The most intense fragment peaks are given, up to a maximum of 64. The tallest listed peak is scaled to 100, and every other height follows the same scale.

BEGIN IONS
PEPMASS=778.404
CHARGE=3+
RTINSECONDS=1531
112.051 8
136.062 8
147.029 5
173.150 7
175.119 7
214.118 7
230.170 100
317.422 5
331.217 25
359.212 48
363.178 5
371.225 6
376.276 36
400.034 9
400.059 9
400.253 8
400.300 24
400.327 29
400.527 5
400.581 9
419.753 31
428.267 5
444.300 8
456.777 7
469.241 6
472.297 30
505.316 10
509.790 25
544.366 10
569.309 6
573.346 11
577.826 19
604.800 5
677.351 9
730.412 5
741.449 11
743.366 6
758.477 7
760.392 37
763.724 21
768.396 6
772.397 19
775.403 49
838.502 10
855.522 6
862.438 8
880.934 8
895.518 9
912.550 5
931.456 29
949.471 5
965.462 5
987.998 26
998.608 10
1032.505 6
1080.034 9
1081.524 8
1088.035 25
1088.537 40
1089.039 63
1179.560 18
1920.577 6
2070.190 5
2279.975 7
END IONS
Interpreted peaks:
230.17 → cleaved tag
331.22 → y3 2+
359.21 → b1
371.23 → y4-NH3 2+
376.28 → y1
419.75 → y5-NH3 2+
428.27 → y5 2+
444.30 → a2
456.78 → y6 2+
472.30 → b2
505.32 → y2
569.31 → y8-NH3 2+
573.35 → b3
577.83 → y8 2+
741.45 → y4-NH3
758.48 → y4
772.40 → p-H2O 3+
775.40 → b5
838.50 → y5-NH3
855.52 → y5
862.44 → b6
880.93 → y14 2+
895.52 → y6-NH3
912.55 → y6
931.46 → y15 2+
949.47 → b7
988.00 → y16 2+
1032.51 → b8-H2O
1179.56 → b9
Assignment: [TMT6plex]-ELTSDSSTENQGPPREK[TMT6plex]
Probability correct: 0.99
Runners-up: none
PTMs: a TMT 6/10/11-plex tag on the N-terminus and a TMT 6/10/11-plex tag on K17 | Bonds covered: 13 of 16 | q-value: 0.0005 | Species: Rattus norvegicus | Observed mass: 2332.190 Da | Order taken from the database: S4-D5, T8-E9, N10-Q11

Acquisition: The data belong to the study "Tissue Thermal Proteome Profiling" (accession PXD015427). The sample comes from Rattus norvegicus. Digest: trypsin. Mass spectrometer: Q Exactive. Fragmentation method: HCD.